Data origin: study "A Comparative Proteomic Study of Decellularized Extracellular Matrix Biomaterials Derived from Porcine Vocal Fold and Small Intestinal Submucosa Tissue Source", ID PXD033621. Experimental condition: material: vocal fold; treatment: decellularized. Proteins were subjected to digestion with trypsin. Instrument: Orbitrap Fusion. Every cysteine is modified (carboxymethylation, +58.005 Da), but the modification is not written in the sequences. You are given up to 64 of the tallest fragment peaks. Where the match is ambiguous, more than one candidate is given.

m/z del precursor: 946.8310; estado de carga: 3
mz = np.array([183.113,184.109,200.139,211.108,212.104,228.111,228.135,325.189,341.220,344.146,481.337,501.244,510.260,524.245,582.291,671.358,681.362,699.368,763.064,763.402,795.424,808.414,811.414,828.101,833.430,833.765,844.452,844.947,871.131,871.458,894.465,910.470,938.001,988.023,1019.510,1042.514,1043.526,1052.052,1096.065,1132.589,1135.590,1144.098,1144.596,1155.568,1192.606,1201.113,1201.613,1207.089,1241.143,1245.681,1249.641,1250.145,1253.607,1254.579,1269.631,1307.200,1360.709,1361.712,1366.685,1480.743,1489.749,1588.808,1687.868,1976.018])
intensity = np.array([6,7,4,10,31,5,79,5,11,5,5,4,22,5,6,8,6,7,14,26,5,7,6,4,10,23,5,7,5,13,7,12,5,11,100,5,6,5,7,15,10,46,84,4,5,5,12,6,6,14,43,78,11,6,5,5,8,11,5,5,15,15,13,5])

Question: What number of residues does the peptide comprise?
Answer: Peptide length = 25 residues.

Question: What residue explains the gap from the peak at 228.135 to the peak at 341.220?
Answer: That is a gap of 113.085, so it matches leucine or isoleucine (L/I) (residue mass 113.084).

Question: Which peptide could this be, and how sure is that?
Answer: LNIPNPSQTSVVVEDLLPNHSYVFR
Posterior probability: 99%

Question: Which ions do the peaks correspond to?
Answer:
m/z 184.11: int. PN-CO
m/z 200.14: a2
m/z 211.11: b2-NH3
m/z 212.10: int. PN
m/z 228.14: b2
m/z 325.19: int. NIP
m/z 341.22: b3
m/z 344.15: int. VED
m/z 510.26: y8(2+)
m/z 524.25: int. PNPSQ
m/z 671.36: y5
m/z 808.41: y6
m/z 833.43: y22(3+)
m/z 833.77: y22(3+)+i
m/z 844.45: y14(2+)
m/z 844.95: y14(2+)+i
m/z 871.13: y23(3+)
m/z 871.46: y23(3+)+i
m/z 988.02: y17(2+)
m/z 1019.51: y8
m/z 1052.05: y18(2+)
m/z 1132.59: y9
m/z 1135.59: y20-NH3(2+)
m/z 1144.10: y20(2+)
m/z 1144.60: y20(2+)+i
m/z 1192.61: y21-NH3(2+)
m/z 1201.11: y21(2+)
m/z 1201.61: y21(2+)+i
m/z 1241.14: y22-NH3(2+)
m/z 1245.68: y10
m/z 1249.64: y22(2+)
m/z 1250.15: b23-H2O(2+)
m/z 1360.71: y11
m/z 1361.71: y11+i
m/z 1489.75: y12
m/z 1588.81: y13